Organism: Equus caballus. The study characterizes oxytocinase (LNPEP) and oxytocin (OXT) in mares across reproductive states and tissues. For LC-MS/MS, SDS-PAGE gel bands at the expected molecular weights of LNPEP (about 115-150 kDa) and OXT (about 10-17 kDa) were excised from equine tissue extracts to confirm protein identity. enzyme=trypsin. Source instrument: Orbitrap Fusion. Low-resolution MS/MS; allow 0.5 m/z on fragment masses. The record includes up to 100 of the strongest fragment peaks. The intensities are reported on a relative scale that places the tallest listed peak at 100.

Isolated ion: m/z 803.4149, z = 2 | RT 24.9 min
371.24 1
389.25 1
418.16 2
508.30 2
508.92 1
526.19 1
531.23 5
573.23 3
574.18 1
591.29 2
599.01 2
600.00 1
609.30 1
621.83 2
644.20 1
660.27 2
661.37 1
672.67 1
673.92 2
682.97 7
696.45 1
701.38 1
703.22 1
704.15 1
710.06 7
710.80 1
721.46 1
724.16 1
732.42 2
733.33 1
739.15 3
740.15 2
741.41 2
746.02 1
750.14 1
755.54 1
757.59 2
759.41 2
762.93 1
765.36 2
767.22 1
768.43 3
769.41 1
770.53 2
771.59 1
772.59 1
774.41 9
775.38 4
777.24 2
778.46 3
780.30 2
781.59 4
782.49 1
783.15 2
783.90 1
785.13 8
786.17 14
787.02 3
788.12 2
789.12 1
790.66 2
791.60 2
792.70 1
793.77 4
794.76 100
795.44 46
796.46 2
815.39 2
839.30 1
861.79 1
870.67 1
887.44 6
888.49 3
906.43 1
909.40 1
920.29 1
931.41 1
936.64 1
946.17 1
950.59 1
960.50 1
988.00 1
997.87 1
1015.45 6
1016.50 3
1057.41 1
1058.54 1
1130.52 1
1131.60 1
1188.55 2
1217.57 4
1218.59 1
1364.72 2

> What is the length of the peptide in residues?
It has 13 residues.

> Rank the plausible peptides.
QLFSDKLNEINER 99%

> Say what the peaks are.
418.16 y3, 508.30 y8++, 531.23 y4, 573.23 b5-H2O, 591.29 b5, 682.97 y11++, 774.41 y6, 775.38 y6 M+1, 794.76 prec-H2O++, 887.44 y7, 888.49 y7 M+1, 1015.45 y8, 1016.50 y8 M+1, 1217.57 y10, 1218.59 y10 M+1, 1364.72 y11